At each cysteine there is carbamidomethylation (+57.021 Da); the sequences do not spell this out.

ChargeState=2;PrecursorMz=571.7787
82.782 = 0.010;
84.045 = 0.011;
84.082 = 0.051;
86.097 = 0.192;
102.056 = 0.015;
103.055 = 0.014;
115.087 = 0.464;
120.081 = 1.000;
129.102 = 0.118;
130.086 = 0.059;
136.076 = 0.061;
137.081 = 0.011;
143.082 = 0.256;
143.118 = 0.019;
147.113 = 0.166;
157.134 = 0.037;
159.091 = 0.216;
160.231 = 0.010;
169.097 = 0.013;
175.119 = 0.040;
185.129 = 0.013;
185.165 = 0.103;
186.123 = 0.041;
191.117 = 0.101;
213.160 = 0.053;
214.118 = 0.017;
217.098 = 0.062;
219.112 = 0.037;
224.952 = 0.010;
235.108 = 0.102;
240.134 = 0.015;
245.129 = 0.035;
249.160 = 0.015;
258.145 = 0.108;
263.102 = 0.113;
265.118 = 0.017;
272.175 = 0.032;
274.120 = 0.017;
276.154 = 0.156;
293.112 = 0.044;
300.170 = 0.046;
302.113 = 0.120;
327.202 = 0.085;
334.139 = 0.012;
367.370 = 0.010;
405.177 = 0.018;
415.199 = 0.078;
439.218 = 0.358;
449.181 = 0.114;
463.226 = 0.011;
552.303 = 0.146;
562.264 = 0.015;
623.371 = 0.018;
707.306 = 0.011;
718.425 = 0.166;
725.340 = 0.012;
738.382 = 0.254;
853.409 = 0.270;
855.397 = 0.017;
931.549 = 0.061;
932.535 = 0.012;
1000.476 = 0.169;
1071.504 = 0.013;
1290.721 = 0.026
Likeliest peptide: AAFDWIYEK (0.99)
Mods: none; Chemical formula: C56H75N11O15; Precursor error: -1.4 ppm; Intensity explained: 84%; Cleavages seen: 8 of 8; Stretches of unproven order: none
Peak identities: imm F (120.08), a2 (115.09), y3 (439.22), y6 (853.41), b2 (143.08), y5 (738.38), imm W (159.09), imm L/I (86.10), y7 (1000.48), y1 (147.11), y2 (276.15), y4 (552.30), int(DW) (302.11), y1-H2O (129.10), int(FDW) (449.18), int(FD) (263.10), y2-H2O (258.15), int(FD-CO) (235.11), int(AF-CO) (191.12), int(DWI) (415.20), imm Y (136.08), y1-NH3 (130.09), imm K-NH3 (84.08), int(WI) (300.17), int(YE) (293.11), int(AF) (219.11), int(WI-CO) (272.18), b4 (405.18), int(YE-CO) (265.12), int(DW-CO) (274.12), imm E (102.06), int(FDWI) (562.26), y8 (1071.50), int(AFD) (334.14), imm E-H2O (84.05), imm Y isotope (137.08)

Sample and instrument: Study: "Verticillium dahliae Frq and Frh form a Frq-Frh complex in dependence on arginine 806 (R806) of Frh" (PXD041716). The sample derives from Verticillium dahliae JR2. Sample conditions: strain: JR2; material: mycelium; medium: simulated xylem medium; time: 2 days; extract: GFP pull-down eluate. Digestion enzyme: trypsin. Tandem mass spectra were obtained on Q Exactive HF. Processing: isotope clusters collapsed and converted to charge 1; other peaks left as measured.